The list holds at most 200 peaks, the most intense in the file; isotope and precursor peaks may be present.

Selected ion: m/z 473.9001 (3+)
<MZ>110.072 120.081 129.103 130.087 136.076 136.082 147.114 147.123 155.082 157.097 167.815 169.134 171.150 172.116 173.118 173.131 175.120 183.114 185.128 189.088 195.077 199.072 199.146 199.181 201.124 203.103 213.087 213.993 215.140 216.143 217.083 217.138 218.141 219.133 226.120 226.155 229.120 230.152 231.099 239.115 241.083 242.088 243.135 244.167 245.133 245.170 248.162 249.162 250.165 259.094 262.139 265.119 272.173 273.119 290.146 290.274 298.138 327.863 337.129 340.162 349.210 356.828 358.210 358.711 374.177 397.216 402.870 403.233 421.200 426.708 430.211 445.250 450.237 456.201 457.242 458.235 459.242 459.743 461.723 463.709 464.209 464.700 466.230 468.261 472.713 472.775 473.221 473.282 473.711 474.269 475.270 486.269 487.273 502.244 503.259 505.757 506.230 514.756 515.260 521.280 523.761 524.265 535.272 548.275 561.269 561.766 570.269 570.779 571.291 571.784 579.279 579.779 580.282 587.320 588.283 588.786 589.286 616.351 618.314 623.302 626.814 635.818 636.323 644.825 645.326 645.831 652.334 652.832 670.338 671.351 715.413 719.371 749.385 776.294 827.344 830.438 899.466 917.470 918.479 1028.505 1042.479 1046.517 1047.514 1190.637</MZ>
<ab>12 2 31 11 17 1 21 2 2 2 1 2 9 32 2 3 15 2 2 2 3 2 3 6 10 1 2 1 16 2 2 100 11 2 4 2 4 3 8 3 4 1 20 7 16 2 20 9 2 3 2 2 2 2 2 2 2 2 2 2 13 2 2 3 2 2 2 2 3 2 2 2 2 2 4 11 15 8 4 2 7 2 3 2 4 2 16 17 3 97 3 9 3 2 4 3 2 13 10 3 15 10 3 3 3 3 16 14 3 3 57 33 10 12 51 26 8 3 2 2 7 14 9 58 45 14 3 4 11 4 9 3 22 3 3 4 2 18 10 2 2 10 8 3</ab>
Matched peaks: 147.114 is y1 | 248.162 is y2 | 349.210 is y3 | 486.269 is y4 | 587.320 is y5 | 715.413 is y6 | 358.210 is y6(2+) | 830.438 is y7 | 917.470 is y8 | 459.242 is y8(2+) | 1046.517 is y9 | 523.761 is y9(2+) | 588.283 is y10(2+) | 644.825 is y11(2+) | 245.133 is b2 | 374.177 is b3 | 129.103 is y1-18 | 130.087 is y1-17 | 230.152 is y2-18 | 468.261 is y4-18 | 899.466 is y8-18 | 450.237 is y8-18(2+) | 1028.505 is y9-18 | 514.756 is y9-18(2+) | 579.279 is y10-18(2+) | 635.818 is y11-18(2+) | 217.138 is a2 | 189.088 is internal ES-28 | 199.072 is internal ES-18 | 203.103 is internal TT | 215.140 is internal LE-28 | 217.083 is internal ES | 231.099 is internal EE-28 | 239.115 is internal TH | 241.083 is internal EE-18 | 243.135 is internal LE | 259.094 is internal EE | 340.162 is internal THT | 110.072 is imm(H) | 216.143 is internal LE-28 isotope | 218.141 is a2 isotope | 242.088 is internal EE-18 isotope | 459.743 is y8(2+) isotope | 487.273 is y4 isotope | 515.260 is y9-18(2+) isotope | 524.265 is y9(2+) isotope | 579.779 is y10-18(2+) isotope | 580.282 is y10-18(2+) 2nd isotope | 588.786 is y10(2+) isotope | 589.286 is y10(2+) 2nd isotope | 636.323 is y11-18(2+) isotope | 645.326 is y11(2+) isotope | 645.831 is y11(2+) 2nd isotope | 918.479 is y8 isotope | 1047.514 is y9 isotope
Rank 1: MLEESDKTHTTK [very strong, 99%]
Formula: C58H98N16O23S
Calculated monoisotopic mass: 1418.6711 Da
Mass error: +5.2 ppm
Intensity explained: 61%
Protein: DnaJ homolog subfamily C member 12 (DNAJC12, Q9UKB3)
Measured neutral mass: 1418.678 Da
Residues the ladder does not order: none

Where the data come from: The sample under study is from Homo sapiens. Precursor fragmentation: HCD.